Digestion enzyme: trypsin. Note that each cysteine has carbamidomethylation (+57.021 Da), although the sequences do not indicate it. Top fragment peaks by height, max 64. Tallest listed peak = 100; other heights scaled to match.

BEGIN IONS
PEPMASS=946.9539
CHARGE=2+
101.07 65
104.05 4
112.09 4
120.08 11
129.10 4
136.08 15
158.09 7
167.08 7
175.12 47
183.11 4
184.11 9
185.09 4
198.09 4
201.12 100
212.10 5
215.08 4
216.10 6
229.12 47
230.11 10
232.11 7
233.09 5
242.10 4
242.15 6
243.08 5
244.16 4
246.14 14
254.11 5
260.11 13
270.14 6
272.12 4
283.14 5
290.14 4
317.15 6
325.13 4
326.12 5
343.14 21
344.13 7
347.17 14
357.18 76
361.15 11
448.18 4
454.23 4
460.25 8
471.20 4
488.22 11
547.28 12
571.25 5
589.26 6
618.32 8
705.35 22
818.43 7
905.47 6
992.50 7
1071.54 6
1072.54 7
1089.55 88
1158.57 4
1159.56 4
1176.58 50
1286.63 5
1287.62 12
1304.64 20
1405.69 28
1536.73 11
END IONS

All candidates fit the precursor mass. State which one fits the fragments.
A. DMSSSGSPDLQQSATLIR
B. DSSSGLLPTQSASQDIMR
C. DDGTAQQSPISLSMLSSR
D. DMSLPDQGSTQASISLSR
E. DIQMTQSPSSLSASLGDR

Best fit: E

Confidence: near certain, 99%
Ion assignments: 201.12 (a2), 1089.55 (y11), 357.18 (b3), 101.07 (immonium Q), 1176.58 (y12), 175.12 (y1), 229.12 (b2), 1405.69 (y14), 705.35 (y7), 343.14 (internal QMT-H2O), 1304.64 (y13), 347.17 (y3), 260.11 (internal QM), 1287.62 (y13-NH3), 547.28 (y5), 488.22 (b4), 361.15 (internal QMT), 1536.73 (y15), 230.11 (internal TQ), 460.25 (y4), 618.32 (y6), 992.50 (y10), 167.08 (internal SP-H2O), 818.43 (y8), 232.11 (internal QM-CO), 158.09 (y1-NH3), 1071.54 (y11-H2O), 905.47 (y9), 317.15 (internal TQS), 589.26 (b5), 242.15 (internal IQ), 216.10 (internal QS), 212.10 (internal TQ-H2O), 1286.63 (y13-H2O), 254.11 (internal SPS-H2O), 571.25 (b5-H2O), 233.09 (internal MT), 185.09 (internal SP), 198.09 (internal QS-H2O), 272.12 (internal SPS), 448.18 (internal MTQS), 104.05 (immonium M), 112.09 (immonium R-NH3), 1159.56 (y12-NH3), 1158.57 (y12-H2O), 290.14 (y2), 215.08 (internal MT-H2O)